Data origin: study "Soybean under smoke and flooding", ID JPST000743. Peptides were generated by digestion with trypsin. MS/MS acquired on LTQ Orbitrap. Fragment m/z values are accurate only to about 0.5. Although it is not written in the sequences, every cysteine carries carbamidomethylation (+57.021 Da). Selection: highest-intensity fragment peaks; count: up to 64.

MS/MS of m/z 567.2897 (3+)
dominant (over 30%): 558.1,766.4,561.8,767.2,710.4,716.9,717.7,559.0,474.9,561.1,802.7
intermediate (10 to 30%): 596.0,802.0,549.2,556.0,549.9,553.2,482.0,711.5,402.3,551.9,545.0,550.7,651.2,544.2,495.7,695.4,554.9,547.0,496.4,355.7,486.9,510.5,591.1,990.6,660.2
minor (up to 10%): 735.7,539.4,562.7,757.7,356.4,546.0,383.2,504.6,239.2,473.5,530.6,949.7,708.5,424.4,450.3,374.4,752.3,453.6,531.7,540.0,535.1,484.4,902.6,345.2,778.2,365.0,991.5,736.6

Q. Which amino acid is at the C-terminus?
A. R (arginine).

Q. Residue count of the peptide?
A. The peptide is 14 residues long.

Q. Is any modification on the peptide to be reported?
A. No reportable modification.

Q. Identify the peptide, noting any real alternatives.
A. PAVNQIETHPYFQR, secure, 99%

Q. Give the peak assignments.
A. 450.3: y3 +FQR, 710.4: y5 +PY, 355.7: y5(2+), 424.4: y6(2+) +H, 474.9: y7(2+) +T, 539.4: y8(2+) +E, 596.0: y9(2+) +I, 660.2: y10(2+) +Q, 716.9: y11(2+) +N, 766.4: y12(2+) +V, 802.0: y13(2+) +A, 752.3: b7, 990.6: b9 +TH, 495.7: b9(2+), 544.2: b10(2+) +P, 486.9: b9-H2O(2+), 711.5: y5 13C, 991.5: b9 13C

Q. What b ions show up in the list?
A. b7, b9 and b10.

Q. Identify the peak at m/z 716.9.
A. Ion y11(2+) is the peak at m/z 716.9: the last 11 residues (NQIETHPYFQR), charge 2+.

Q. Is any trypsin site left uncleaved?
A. The peptide contains none.

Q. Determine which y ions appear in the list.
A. y3, y5, y6, y7, y8, y9, y10, y11, y12 and y13.